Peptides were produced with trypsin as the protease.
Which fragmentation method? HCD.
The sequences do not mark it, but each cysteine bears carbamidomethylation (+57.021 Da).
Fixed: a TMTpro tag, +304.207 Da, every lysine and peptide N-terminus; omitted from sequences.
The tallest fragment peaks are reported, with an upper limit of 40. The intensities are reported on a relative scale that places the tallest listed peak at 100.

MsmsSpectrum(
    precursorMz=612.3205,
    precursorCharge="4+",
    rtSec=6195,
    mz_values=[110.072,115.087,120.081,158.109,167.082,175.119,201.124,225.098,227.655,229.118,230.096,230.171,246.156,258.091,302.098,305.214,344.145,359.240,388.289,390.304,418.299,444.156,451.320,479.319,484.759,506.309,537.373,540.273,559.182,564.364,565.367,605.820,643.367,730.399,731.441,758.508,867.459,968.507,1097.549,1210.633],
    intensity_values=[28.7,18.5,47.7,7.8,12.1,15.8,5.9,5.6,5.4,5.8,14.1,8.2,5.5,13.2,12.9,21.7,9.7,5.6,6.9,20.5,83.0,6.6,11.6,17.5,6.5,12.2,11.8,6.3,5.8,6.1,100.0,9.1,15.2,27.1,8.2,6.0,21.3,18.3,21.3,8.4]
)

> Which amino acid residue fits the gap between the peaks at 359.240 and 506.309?
The gap equals 147.069 and corresponds to phenylalanine (F), which has a residue mass of 147.068.

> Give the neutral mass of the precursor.
Taking the proton mass 1.00728 off the m/z and then multiplying by 4 gives 2445.253 Da.

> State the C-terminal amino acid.
Arginine (R)

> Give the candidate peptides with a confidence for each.
LFPCADDLLETHSHFLAR (0.99)

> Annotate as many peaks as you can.
110.072 = imm. H; 120.081 = imm. F; 175.119 = y1+; 201.124 = internal DL-CO; 225.098 = internal HS; 229.118 = internal DL; 230.096 = internal PC-CO; 246.156 = y2+; 258.091 = internal PC; 302.098 = internal ADD; 305.214 = whole tag; 344.145 = internal DDL; 359.240 = y3+; 390.304 = a1+; 418.299 = b1+; 444.156 = internal PCAD; 484.759 = y8++; 506.309 = y4+; 537.373 = a2+; 540.273 = y9-H2O++; 559.182 = internal PCADD; 565.367 = b2+; 605.820 = y10++; 643.367 = y5+; 730.399 = y6+; 867.459 = y7+; 968.507 = y8+; 1097.549 = y9+; 1210.633 = y10+

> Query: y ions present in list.
y1, y2, y3, y4, y5, y6, y7, y8, y9 and y10.

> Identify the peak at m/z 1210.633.
m/z 1210.633 is labelled y10+, which refers to the last 10 residues (LETHSHFLAR), charge 1+.

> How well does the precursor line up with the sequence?
Against the calculated m/z of 612.3182, the error is +3.8 ppm.

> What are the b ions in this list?
b1 and b2.